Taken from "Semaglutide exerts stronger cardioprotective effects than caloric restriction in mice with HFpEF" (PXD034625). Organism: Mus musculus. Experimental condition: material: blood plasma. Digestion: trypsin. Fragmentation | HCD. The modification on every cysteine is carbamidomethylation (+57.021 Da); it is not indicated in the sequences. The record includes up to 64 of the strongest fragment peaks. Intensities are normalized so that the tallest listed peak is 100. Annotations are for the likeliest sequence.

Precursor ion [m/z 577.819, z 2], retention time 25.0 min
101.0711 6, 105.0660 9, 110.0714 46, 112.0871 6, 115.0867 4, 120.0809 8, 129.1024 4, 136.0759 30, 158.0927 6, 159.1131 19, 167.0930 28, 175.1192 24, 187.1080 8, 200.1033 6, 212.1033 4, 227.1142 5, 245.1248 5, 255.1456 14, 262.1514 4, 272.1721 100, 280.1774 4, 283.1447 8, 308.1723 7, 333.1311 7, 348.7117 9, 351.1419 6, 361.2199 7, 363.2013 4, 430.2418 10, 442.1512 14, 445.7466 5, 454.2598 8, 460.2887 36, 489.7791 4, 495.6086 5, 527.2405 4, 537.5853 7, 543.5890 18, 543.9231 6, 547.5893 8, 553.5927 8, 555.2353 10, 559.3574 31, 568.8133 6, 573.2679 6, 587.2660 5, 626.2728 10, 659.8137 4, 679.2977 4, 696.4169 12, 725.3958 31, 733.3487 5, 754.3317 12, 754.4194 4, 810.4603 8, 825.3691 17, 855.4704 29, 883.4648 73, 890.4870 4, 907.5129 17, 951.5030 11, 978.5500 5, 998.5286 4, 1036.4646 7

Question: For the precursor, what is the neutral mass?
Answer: Multiplying (m/z − 1.00728) by 2 gives a neutral mass of 1153.623 Da.

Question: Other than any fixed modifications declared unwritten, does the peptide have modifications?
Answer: No, nothing to report.

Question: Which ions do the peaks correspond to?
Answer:
175.1192	y_1
272.1721	y_2
725.3958	y_7
363.2013	y_7(2+)
187.1080	b_2
430.2418	b_4
754.4194	b_8
883.4648	b_9
158.0927	y_1-NH3
255.1456	y_2-NH3
951.5030	y_9-NH3
159.1131	a_2
855.4704	a_9
568.8133	prec-H2O(2+)
112.0871	Imm-R-NH3

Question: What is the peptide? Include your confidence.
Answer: SVSRPGLGEPR
Estimated confidence: 0.99

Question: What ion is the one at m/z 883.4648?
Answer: m/z 883.4648, ion b_9, the first 9 residues (SVSRPGLGE), charge 1+.